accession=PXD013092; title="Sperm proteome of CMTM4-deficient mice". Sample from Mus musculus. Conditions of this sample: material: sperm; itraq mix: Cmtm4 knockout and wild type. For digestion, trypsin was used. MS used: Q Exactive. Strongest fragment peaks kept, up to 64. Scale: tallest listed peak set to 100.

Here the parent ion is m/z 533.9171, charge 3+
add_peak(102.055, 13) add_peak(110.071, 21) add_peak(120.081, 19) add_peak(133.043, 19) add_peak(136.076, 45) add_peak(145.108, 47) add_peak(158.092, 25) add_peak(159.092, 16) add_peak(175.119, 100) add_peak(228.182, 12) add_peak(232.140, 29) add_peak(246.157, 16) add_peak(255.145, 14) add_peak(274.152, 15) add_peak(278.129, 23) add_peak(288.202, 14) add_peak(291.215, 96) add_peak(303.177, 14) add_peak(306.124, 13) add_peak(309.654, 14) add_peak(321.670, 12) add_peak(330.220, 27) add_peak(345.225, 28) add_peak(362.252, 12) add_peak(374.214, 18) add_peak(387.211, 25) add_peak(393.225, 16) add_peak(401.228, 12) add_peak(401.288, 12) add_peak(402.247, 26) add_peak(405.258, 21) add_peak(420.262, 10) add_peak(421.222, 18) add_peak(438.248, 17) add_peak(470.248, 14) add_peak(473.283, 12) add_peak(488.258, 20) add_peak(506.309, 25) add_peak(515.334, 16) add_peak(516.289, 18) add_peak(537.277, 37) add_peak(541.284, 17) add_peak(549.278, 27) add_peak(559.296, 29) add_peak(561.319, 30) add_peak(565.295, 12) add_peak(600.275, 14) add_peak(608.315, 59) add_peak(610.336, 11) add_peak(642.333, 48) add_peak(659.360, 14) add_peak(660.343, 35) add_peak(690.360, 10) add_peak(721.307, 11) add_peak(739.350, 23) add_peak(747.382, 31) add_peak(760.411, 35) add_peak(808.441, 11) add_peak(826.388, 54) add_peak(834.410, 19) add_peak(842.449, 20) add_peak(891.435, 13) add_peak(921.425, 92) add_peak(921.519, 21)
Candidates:
1. [iTRAQ4plex]-EFQC[Carbamidomethyl]GSGEC[Carbamidomethyl]ILR (confidence 99%)
Matched intensity: 28% | Bond coverage: 11 of 11 | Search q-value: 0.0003 | From protein: Low-density lipoprotein receptor-related protein 2 (Lrp2, A2ARV4) | Protein positions: 187-198 | Protein's organism: Mus musculus | Stretches of unproven order: none
Peak assignments: y1 175.119 | y2 288.202 | y3 401.288 | y4 561.319 | y5 690.360 | y6 747.382 | y7 834.410 | y8 891.435 | b1 274.152 | b2 421.222 | b3 549.278 | y1-NH3 158.092 | a1 246.157 | a2 393.225 | Imm-E 102.055 | Imm-F 120.081 | Imm-C(cam) 133.043 | whole tag 145.108